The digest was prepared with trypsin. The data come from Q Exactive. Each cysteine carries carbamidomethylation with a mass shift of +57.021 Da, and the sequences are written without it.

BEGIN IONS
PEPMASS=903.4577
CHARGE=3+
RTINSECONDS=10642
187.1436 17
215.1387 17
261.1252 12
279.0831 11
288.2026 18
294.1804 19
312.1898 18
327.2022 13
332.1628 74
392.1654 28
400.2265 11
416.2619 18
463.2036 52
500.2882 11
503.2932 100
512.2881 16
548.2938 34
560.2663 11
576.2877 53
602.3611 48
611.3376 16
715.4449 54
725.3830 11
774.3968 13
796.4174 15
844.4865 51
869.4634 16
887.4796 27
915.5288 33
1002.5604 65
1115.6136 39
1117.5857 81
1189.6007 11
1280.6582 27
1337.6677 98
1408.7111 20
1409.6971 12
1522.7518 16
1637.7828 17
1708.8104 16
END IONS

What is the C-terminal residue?
The residue is arginine (R).

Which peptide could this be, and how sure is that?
{"ALM(+15.99)MLPTIIADNAGYDSAELVSQLR": "95%"}

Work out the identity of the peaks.
187.14 = int. TI-CO, 215.14 = int. TI, 261.13 = int. LM(+15.99), 279.08 = int. M(+15.99)M, 288.20 = y2, 294.18 = int. LPT-H2O, 312.19 = int. LPT, 332.16 = b3, 392.17 = int. LM(+15.99)M, 416.26 = y3, 463.20 = b4, 503.29 = y4, 512.29 = b5-CH4SO, 548.29 = a5, 576.29 = b5, 602.36 = y5, 611.34 = int. PTIIAD, 715.44 = y6, 774.40 = b7, 844.49 = y7, 869.46 = b8-H2O, 887.48 = b8, 915.53 = y8, 1002.56 = y9, 1117.59 = y10, 1280.66 = y11, 1337.67 = y12, 1408.71 = y13, 1522.75 = y14, 1637.78 = y15, 1708.81 = y16

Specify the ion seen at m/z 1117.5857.
At m/z 1117.5857 the ion is y10, which denotes the last 10 residues (DSAELVSQLR), charge 1+.

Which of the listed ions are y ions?
y2, y3, y4, y5, y6, y7, y8, y9, y10, y11, y12, y13, y14, y15 and y16.

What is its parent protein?
T-complex protein 1 subunit beta (cct2, Q6PBW6), residues 442 to 466.

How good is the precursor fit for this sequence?
Expected m/z 903.4593; deviation -1.8 ppm.